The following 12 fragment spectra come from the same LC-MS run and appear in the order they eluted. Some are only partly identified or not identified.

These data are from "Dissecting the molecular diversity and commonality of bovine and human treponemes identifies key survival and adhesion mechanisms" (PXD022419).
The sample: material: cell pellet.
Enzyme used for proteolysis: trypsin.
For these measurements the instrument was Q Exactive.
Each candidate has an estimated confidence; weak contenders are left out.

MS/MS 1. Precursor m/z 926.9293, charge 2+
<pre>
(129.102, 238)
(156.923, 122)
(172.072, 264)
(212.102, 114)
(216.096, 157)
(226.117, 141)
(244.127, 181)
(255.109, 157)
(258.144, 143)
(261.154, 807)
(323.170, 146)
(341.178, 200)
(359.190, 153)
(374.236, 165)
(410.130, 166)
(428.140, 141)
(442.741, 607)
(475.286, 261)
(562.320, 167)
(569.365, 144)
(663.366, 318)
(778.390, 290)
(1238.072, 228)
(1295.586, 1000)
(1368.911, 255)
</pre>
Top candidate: GNTN[Deamidated]GISSTQNDTSTINK
Probability: 90%
Theoretical neutral mass: 1851.8446 Da | Mass error: -0.3 ppm | Cleavages seen: 8 of 17 | Protein match: Soluble ligand binding domain-containing protein (HMPREF9195_00262, A0AA87NN48) | Residues: 314-331 | Residues whose order the peaks leave open: G1-N2, T3-I6, S7-N11, N17-K18
Identified fragments:
y1-H2O+	129.102
b2+	172.072
internal-NT	216.096
y2-NH3+	244.127
b3-H2O+	255.109
internal-GIS	258.144
y2+	261.154
y3+	374.236
b5-NH3+	428.140
y4+	475.286
y5+	562.320
y6+	663.366
y7+	778.390
y12+	1295.586

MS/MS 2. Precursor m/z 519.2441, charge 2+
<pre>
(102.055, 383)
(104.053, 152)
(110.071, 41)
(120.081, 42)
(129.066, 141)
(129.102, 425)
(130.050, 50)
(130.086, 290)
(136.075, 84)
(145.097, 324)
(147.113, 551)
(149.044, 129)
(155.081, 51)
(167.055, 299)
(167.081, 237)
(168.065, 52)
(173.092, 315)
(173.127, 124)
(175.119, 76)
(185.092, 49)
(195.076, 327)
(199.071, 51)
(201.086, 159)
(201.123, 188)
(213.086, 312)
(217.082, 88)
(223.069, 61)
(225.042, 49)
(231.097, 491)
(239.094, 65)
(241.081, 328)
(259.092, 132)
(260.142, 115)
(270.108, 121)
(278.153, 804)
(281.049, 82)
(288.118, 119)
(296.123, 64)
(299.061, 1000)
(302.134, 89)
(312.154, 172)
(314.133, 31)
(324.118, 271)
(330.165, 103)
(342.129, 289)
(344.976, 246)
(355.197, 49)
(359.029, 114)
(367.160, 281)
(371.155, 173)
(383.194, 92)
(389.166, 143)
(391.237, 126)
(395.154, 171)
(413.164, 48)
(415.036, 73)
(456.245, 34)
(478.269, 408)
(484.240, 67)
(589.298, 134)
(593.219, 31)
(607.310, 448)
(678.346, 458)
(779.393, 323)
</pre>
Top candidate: EETAESIMK
Probability: 99%
Theoretical neutral mass: 1036.4747 Da | Mass error: -1.0 ppm | Cleavages seen: 7 of 8 | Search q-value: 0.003 | Protein match: Uncharacterized protein TP-0789 domain-containing protein (HMPREF9195_00402, A0AA87NRQ3) | Residues: 21-29 | Residues whose order the peaks leave open: none
Identified fragments:
a1+	102.055
immonium M	104.053
y1-H2O+	129.102
y1-NH3+	130.086
internal-TA-CO	145.097
y1+	147.113
internal-TA-H2O	155.081
internal-TA	173.092
internal-SI-CO	173.127
internal-ES-H2O	199.071
internal-AE	201.086
internal-SI	201.123
internal-ES	217.082
a2+	231.097
b2-H2O+	241.081
b2+	259.092
y2-H2O+	260.142
internal-AES-H2O	270.108
y2+	278.153
internal-AES	288.118
internal-ETA	302.134
internal-ESI-H2O	312.154
internal-ESI	330.165
b3-H2O+	342.129
internal-TAES	389.166
y3+	391.237
b4-H2O+	413.164
y4+	478.269
y5-H2O+	589.298
y5+	607.310
y6+	678.346
y7+	779.393

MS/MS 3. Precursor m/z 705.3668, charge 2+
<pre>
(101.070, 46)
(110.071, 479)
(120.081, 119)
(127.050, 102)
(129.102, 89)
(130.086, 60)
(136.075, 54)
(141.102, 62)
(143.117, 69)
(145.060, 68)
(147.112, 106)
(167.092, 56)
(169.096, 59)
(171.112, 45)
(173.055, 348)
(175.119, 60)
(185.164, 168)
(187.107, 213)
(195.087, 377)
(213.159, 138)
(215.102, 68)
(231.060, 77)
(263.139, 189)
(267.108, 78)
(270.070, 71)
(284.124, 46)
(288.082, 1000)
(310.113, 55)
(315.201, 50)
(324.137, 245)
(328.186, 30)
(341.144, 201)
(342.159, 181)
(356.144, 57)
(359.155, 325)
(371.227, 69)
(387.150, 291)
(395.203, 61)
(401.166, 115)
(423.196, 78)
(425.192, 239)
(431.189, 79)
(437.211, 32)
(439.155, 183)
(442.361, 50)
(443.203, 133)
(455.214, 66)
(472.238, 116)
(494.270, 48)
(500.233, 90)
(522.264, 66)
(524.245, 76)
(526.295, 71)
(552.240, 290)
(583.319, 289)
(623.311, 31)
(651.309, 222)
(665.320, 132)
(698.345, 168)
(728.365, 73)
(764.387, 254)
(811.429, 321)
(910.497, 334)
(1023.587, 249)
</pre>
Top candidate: GDDVLVIN[Deamidated]GHEIK
Probability: 99%
Theoretical neutral mass: 1408.7198 Da | Mass error: -0.5 ppm | Cleavages seen: 9 of 12 | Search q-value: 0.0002 | Protein match: Glyceraldehyde-3-phosphate dehydrogenase (HMPREF9195_01187, A0AA87NQA6) | Residues: 66-78 | Residues whose order the peaks leave open: G1-D2, H10-I12
Identified fragments:
immonium H	110.071
y1-H2O+	129.102
y1-NH3+	130.086
a2+	145.060
y1+	147.112
internal-GH-CO	167.092
b2+	173.055
internal-VL-CO	185.164
internal-DV-CO	187.107
internal-GH	195.087
internal-VL	213.159
internal-DV	215.102
internal-DD	231.060
internal-HE	267.108
b3-H2O+	270.070
b3+	288.082
internal-N[Deamidated]GH	310.113
internal-DVL	328.186
a4+	359.155
y3-H2O+	371.227
b4+	387.150
internal-IN[Deamidated]GH	423.196
internal-GHEI	437.211
internal-N[Deamidated]GHE	439.155
a5+	472.238
b5+	500.233
y4+	526.295
y5+	583.319
b12-H2O++	623.311
y6+	698.345
y7+	811.429
y8+	910.497
y9+	1023.587

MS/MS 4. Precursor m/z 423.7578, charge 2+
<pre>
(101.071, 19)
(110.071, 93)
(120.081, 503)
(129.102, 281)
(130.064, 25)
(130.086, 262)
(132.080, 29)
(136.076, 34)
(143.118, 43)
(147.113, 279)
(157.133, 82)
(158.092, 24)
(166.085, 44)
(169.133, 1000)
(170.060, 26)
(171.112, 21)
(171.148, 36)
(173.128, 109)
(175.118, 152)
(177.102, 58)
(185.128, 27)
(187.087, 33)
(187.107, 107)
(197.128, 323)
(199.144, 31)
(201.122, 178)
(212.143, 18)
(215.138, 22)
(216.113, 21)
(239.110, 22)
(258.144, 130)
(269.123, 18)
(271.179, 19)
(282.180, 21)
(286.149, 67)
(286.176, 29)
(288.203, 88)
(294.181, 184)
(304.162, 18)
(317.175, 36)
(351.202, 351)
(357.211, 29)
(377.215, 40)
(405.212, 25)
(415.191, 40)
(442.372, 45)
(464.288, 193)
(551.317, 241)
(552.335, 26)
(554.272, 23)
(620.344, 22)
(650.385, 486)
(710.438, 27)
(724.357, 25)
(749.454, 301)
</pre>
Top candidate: PVVSLGFK
Probability: 99%
Theoretical neutral mass: 845.5011 Da | Mass error: -0.0 ppm | Cleavages seen: 7 of 7 | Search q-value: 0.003 | Protein match: Elongation factor G (fusA, A0AA87NRK8) | Residues: 307-314 | Residues whose order the peaks leave open: none
Identified fragments:
immonium F	120.081
y1-H2O+	129.102
y1-NH3+	130.086
internal-LG-CO	143.118
y1+	147.113
a2+	169.133
internal-LG	171.112
internal-VV-CO	171.148
internal-SL-CO	173.128
internal-VS	187.107
b2+	197.128
internal-VV	199.144
internal-SL	201.122
internal-SLG	258.144
internal-VVS	286.176
y2+	294.181
y3+	351.202
internal-VSLG	357.211
internal-SLGF	405.212
y4+	464.288
y5+	551.317
y6+	650.385
y7+	749.454

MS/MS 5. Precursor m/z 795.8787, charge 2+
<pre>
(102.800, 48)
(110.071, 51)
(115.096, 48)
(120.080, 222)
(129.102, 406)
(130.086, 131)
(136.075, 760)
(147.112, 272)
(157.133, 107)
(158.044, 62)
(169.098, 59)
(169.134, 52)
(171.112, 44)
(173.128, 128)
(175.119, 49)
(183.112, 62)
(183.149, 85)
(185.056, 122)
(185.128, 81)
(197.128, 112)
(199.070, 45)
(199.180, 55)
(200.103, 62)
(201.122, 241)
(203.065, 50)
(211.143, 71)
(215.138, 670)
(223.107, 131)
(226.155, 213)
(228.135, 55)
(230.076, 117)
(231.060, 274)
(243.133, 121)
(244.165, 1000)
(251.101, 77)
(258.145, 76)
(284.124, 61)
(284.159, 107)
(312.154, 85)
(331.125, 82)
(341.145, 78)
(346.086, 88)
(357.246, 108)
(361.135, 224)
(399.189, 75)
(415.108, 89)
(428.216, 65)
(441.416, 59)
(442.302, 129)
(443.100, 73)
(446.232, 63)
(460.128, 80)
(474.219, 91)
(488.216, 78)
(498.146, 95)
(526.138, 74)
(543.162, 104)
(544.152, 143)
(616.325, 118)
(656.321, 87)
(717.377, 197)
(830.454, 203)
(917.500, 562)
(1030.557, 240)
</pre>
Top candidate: N[Deamidated]DDNTLSLTGSDLPK
Probability: 90%
Theoretical neutral mass: 1589.7421 Da | Mass error: +0.5 ppm | Cleavages seen: 11 of 14 | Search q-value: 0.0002 | Protein match: DUF5640 domain-containing protein (HMPREF9195_00540, A0AA87TFS2) | Residues: 171-185 | Residues whose order the peaks leave open: N1-D2, G10-D12
Identified fragments:
y1-H2O+	129.102
y1-NH3+	130.086
y1+	147.112
a2+	203.065
y2-H2O+	226.155
b2+	231.060
y2+	244.165
internal-DNT	331.125
b3+	346.086
y3+	357.246
internal-TGSD	361.135
b4-NH3+	443.100
b4+	460.128
b5-H2O+	543.162
b5-NH3+	544.152
y6+	616.325
y7+	717.377
y8+	830.454
y9+	917.500
y10+	1030.557

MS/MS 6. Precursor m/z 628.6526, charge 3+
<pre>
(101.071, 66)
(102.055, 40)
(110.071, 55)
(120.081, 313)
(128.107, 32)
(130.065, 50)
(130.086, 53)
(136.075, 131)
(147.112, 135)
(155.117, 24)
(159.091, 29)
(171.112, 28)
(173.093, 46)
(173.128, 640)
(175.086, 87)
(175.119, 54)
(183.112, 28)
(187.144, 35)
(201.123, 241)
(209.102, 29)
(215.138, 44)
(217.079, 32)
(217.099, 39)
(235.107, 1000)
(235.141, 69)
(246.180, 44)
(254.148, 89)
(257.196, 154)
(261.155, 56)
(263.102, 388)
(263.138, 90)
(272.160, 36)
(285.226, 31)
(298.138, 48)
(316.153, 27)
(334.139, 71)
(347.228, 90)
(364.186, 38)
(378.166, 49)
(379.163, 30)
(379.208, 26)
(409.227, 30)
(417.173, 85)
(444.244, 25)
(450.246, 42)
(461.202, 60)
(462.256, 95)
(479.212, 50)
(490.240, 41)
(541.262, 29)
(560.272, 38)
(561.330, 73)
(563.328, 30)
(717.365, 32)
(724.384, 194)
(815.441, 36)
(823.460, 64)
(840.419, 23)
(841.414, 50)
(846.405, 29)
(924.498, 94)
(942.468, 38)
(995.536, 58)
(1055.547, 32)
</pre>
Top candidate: IQHALPFTEENLWER isolated at M+1
Probability: 80%
Identified fragments:
immonium Q	101.071
immonium E	102.055
immonium H	110.071
immonium F	120.081
immonium W	159.091
y1+	175.119
b3+	379.208
b4+	450.246
y3+	490.240
b5+	563.328
y5+	717.365
y6+	846.405

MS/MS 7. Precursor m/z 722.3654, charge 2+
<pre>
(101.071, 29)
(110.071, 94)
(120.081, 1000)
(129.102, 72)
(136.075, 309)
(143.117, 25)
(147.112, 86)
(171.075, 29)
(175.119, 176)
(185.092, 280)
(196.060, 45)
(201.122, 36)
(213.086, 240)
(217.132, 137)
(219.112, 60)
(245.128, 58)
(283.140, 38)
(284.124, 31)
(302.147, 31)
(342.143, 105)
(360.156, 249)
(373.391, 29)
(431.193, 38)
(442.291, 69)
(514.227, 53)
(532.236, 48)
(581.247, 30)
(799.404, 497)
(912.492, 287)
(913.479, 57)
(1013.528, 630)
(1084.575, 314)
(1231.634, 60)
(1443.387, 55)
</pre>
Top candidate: DPFATIGN[Ammonia-loss]GVSLNR
Probability: 20%
Competing matches: DPFATIGNGVSLN[Ammonia-loss]R (confidence 20%)
Same sequence; the site is what is uncertain.
Identified fragments (top candidate):
immonium F	120.081
y1+	175.119
a2+	185.092
internal-SL	201.122
b2+	213.086
internal-PF-CO	217.132
internal-FA	219.112
internal-PF	245.128
b3-H2O+	342.143
b3+	360.156
b4+	431.193
b5-H2O+	514.227
b5+	532.236
y8+	799.404
y9+	912.492
y10+	1013.528
y11+	1084.575
y12+	1231.634

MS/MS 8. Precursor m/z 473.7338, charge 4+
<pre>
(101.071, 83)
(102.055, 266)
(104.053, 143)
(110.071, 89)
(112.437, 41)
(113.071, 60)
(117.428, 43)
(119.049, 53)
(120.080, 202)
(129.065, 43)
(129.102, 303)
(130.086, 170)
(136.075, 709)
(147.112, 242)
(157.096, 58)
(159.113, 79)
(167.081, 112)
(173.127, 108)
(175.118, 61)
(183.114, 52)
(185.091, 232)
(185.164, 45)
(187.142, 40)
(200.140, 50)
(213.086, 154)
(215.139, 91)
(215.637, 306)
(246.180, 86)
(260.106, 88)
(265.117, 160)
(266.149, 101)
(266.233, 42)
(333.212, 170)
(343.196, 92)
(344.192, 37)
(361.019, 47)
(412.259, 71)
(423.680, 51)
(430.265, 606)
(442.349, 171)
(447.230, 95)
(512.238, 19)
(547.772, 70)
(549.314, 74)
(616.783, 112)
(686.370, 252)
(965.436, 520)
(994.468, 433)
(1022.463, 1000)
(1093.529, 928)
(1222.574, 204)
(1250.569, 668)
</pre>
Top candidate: AGMQVLVIDGVEPDPSVK, carrying a calcium ion in place of two protons (+37.947 Da) at an undetermined site
Probability: 90%
Protein match: Alcohol dehydrogenase iron-type/glycerol dehydrogenase GldA domain-containing protein (HMPREF9195_01532, A0AA87TG55) | Residues: 55-72
Identified fragments:
a2+	101.071
immonium E	102.055
immonium M	104.053
b2+	129.065
y1-H2O+	129.102
y1-NH3+	130.086
y1+	147.112
internal-GV	157.096
internal-PS-H2O	167.081
internal-PS	185.091
internal-PD	213.086
y4++	215.637
y2+	246.180
b3+	260.106
y3+	333.212
y4+	430.265
b9+	965.436
a10+	994.468
b10+	1022.463
a12+	1222.574
b12+	1250.569

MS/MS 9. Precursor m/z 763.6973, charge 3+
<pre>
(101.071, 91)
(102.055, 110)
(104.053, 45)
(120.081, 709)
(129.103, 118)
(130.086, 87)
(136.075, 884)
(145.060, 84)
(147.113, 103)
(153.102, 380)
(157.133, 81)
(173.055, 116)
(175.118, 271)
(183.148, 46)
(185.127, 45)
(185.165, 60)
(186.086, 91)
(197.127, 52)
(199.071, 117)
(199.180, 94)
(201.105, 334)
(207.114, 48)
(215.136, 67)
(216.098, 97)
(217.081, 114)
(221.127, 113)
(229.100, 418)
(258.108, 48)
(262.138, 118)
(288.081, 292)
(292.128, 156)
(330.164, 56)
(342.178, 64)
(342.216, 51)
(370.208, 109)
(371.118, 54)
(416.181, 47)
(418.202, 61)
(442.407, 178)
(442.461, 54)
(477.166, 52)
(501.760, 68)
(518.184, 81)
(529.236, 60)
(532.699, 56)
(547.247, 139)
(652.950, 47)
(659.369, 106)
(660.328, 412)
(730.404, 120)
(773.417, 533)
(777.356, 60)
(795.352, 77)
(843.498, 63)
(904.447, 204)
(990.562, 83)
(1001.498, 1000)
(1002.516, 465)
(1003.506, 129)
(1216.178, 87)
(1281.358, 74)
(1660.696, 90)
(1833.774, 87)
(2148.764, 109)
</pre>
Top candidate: SSYQSEIYTDIPMILENER isolated at M+1
Probability: 90%
Theoretical neutral mass: 2287.0678 Da | Cleavages seen: 8 of 18 | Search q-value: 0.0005 | Protein match: Tetratricopeptide repeat protein (HMPREF9195_01584, A0AA87NQ19) | Residues: 1175-1193 | Residues whose order the peaks leave open: S1-I7, Y8-I11, N17-E18
Identified fragments:
immonium Q	101.071
immonium E	102.055
immonium M	104.053
immonium Y	136.075
y1+	175.118
internal-SEI	330.164
y3+	418.202
y4-H2O+	529.236
y4+	547.247
y5+	660.328
y6+	773.417
b7-H2O+	777.356
b7+	795.352
y7+	904.447
y8+	1001.498

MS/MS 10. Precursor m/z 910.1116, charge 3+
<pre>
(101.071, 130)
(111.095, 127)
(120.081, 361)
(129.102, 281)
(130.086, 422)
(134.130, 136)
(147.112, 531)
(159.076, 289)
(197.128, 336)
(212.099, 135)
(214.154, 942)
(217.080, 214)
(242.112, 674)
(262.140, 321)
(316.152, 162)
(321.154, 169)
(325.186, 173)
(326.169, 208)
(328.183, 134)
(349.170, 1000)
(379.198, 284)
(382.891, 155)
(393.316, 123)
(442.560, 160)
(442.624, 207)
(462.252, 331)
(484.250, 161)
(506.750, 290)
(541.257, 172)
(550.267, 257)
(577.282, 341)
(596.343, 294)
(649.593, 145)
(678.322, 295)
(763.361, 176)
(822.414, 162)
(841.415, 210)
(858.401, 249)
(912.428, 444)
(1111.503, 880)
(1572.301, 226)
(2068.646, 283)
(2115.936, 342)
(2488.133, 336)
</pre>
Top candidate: QITASIDETASATDVLAQSFTDISDK isolated at M+1
Probability: 90%
Theoretical neutral mass: 2726.3134 Da | Cleavages seen: 7 of 25 | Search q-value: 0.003 | Protein match: Methyl-accepting transducer domain-containing protein (HMPREF9195_01856, A0AA87NRM8) | Residues: 651-676 | Residues whose order the peaks leave open: Q1-Q18, S19-F20
Identified fragments:
a1+	101.071
immonium F	120.081
y1-H2O+	129.102
y1-NH3+	130.086
y1+	147.112
internal-AS	159.076
a2+	214.154
internal-TD	217.080
y2+	262.140
b3-H2O+	325.186
b3-NH3+	326.169
internal-DVL	328.183
y3+	349.170
y4+	462.252
y5+	577.282
b6-H2O+	596.343
y6+	678.322
y8+	912.428

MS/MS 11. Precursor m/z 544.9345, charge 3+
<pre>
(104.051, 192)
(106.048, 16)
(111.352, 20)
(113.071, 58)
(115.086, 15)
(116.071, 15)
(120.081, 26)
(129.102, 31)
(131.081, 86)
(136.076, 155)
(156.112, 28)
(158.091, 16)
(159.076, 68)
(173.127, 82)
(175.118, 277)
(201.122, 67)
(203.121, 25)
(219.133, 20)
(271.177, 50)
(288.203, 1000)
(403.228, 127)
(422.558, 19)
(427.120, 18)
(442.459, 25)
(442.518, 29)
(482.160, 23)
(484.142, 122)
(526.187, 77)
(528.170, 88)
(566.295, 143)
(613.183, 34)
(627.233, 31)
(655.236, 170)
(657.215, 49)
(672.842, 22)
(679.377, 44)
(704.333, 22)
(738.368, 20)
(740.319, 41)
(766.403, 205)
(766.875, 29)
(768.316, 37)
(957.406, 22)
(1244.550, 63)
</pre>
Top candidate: TGMVDEIVSLYDIR with a sodium ion in place of a proton (+21.982 Da) (unlocalised)
Probability: 90%
Protein match: Glutaconyl-CoA decarboxylase subunit alpha (HMPREF9195_01433, A0AA87TER5) | Residues: 534-547
Identified fragments:
immonium M	104.051
a2+	131.081
immonium Y	136.076
y1-NH3+	158.091
b2+	159.076
internal-SL-CO	173.127
y1+	175.118
internal-SL	201.122
y2-NH3+	271.177
y2+	288.203
y3+	403.228
b5+	526.187
y4+	566.295
b6+	655.236
y5+	679.377
a7+	740.319
y6+	766.403
b7+	768.316

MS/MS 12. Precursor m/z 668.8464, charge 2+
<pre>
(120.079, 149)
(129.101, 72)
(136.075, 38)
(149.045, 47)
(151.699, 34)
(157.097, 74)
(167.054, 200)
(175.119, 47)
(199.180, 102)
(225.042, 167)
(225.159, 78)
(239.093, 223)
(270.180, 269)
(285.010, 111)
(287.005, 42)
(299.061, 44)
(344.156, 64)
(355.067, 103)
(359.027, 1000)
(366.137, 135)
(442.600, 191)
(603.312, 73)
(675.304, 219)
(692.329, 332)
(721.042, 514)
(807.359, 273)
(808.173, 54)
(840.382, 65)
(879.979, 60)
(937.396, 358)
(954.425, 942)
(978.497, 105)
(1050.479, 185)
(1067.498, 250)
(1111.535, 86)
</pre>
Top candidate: VGIIFDVNLPNN with a sodium ion in place of a proton (+21.982 Da) (unlocalised)
Probability: 40%
Identified fragments:
immonium F	120.079
a2+	129.101
b2+	157.097
b3+	270.180
y3+	344.156
y7+	807.359
y8-NH3+	937.396
y8+	954.425
y9-NH3+	1050.479